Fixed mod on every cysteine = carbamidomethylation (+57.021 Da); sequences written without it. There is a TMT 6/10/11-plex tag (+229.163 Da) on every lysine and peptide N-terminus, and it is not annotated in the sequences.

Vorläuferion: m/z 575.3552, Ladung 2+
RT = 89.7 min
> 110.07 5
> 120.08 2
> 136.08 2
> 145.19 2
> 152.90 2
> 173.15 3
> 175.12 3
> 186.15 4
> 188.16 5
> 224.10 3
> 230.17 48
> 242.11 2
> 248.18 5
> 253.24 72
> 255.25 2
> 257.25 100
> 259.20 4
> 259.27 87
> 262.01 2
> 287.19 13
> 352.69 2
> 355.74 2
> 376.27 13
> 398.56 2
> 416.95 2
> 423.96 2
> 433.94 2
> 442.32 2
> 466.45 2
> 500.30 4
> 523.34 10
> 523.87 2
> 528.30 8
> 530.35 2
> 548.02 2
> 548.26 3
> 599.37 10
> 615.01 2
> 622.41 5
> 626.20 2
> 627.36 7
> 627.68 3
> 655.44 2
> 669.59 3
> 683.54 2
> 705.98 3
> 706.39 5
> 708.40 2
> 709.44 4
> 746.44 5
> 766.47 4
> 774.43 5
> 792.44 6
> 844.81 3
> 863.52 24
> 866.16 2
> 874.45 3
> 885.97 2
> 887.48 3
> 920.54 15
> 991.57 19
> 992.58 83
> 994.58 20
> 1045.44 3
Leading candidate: GPGSVFK (prob. 0.90)
PTMs: only the fixed ones
Precursor mass error: -0.1 ppm
Explained intensity: 25%
Protein: Large ribosomal subunit protein uL2 (MGAL_10B002447, A0A8B6C5C7)
Species: Mytilus galloprovincialis
Neutral mass: 1148.696 Da
Identified fragments:
> 110.07 5 <n/a>
> 120.08 2 <immonium F>
> 136.08 2 <n/a>
> 145.19 2 <n/a>
> 152.90 2 <n/a>
> 173.15 3 <n/a>
> 175.12 3 <n/a>
> 186.15 4 <n/a>
> 188.16 5 <n/a>
> 224.10 3 <n/a>
> 230.17 48 <intact tag>
> 242.11 2 <n/a>
> 248.18 5 <n/a>
> 253.24 72 <n/a>
> 255.25 2 <n/a>
> 257.25 100 <n/a>
> 259.20 4 <a1>
> 259.27 87 <n/a>
> 262.01 2 <n/a>
> 287.19 13 <b1>
> 352.69 2 <n/a>
> 355.74 2 <n/a>
> 376.27 13 <y1>
> 398.56 2 <n/a>
> 416.95 2 <n/a>
> 423.96 2 <n/a>
> 433.94 2 <n/a>
> 442.32 2 <n/a>
> 466.45 2 <n/a>
> 500.30 4 <a4>
> 523.34 10 <y2>
> 523.87 2 <n/a>
> 528.30 8 <b4>
> 530.35 2 <n/a>
> 548.02 2 <n/a>
> 548.26 3 <n/a>
> 599.37 10 <a5>
> 615.01 2 <n/a>
> 622.41 5 <y3>
> 626.20 2 <n/a>
> 627.36 7 <b5>
> 627.68 3 <n/a>
> 655.44 2 <n/a>
> 669.59 3 <n/a>
> 683.54 2 <n/a>
> 705.98 3 <n/a>
> 706.39 5 <n/a>
> 708.40 2 <n/a>
> 709.44 4 <y4>
> 746.44 5 <a6>
> 766.47 4 <y5>
> 774.43 5 <b6>
> 792.44 6 <n/a>
> 844.81 3 <n/a>
> 863.52 24 <y6>
> 866.16 2 <n/a>
> 874.45 3 <n/a>
> 885.97 2 <n/a>
> 887.48 3 <n/a>
> 920.54 15 <n/a>
> 991.57 19 <n/a>
> 992.58 83 <n/a>
> 994.58 20 <n/a>
> 1045.44 3 <n/a>

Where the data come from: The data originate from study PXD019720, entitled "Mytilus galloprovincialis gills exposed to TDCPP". The sample is from Mytilus galloprovincialis. The sample: run type: fraction series; material: gills; mixed conditions: control, solvent control (acetone) and TDCPP 10 µg/L at 7 and 28 days; extract: high pH reversed-phase peptide fraction; fraction: fraction 7. Digestion was done with trypsin. Analysis was carried out on LTQ Orbitrap Elite.